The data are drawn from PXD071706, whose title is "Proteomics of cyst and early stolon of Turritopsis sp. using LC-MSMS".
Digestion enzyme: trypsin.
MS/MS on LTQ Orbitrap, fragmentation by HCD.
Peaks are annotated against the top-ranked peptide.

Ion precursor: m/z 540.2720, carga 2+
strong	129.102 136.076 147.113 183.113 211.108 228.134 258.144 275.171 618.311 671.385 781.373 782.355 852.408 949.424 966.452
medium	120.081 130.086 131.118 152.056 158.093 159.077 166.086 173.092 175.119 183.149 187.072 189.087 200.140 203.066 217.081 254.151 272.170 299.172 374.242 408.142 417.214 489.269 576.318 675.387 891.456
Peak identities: 129.102 y1-H2O; 130.086 y1-NH3; 136.076 immonium Y; 147.113 y1; 200.140 a2; 211.108 b2-NH3; 228.134 b2; 258.144 y2-NH3; 275.171 y2; 299.172 b3; 374.242 y3; 408.142 internal YED; 489.269 y4; 618.311 y5; 781.373 y6; 852.408 y7; 949.424 y8-NH3; 966.452 y8
Rank 1: INAYEDVQK
Match confidence: almost certain
Modifications: none; Mass error: -0.0 ppm; Bonds covered: 8 of 8; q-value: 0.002; Precursor neutral mass: 1078.529 Da; Order not fixed by the main ion series: none